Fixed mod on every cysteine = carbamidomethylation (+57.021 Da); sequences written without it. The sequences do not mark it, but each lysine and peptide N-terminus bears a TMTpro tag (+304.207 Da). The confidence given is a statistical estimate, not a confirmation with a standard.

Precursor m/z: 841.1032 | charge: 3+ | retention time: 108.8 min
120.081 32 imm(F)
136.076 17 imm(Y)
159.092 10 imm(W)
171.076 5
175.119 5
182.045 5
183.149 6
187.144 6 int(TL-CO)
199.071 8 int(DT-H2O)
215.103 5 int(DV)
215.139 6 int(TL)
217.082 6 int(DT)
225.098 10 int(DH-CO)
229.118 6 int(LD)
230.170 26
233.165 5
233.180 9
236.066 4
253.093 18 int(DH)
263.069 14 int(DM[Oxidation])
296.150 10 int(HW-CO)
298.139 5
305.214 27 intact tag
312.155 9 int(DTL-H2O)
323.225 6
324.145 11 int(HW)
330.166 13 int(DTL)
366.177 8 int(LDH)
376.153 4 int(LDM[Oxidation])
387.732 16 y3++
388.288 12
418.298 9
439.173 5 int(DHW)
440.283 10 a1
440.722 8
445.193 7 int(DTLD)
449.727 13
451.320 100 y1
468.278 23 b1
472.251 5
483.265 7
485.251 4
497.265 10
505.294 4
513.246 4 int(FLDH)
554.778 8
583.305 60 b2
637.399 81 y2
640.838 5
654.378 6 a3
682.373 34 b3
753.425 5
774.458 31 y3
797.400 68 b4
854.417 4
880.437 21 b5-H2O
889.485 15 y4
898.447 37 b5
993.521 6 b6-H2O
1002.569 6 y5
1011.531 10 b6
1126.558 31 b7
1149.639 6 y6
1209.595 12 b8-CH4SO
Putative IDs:
1. YDVDTLDM[Oxidation]VFLDHWK (confidence 99%)
Monoisotopic mass: 2520.2856 Da | Precursor error: +0.9 ppm | Share of listed intensity explained: 83% | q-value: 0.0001 | Protein match: Catechol O-methyltransferase (Comt, P22734) | Organism: Rattus norvegicus | Precursor neutral mass: 2520.288 Da

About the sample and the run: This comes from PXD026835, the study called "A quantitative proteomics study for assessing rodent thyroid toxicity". Material from Rattus norvegicus was analysed. Recorded for this sample: strain: Wistar (RjHan:WI), male; material: liver; fraction: 2. Proteins were cut into peptides with trypsin. MS instrument: Q Exactive HF | fragmentation: HCD.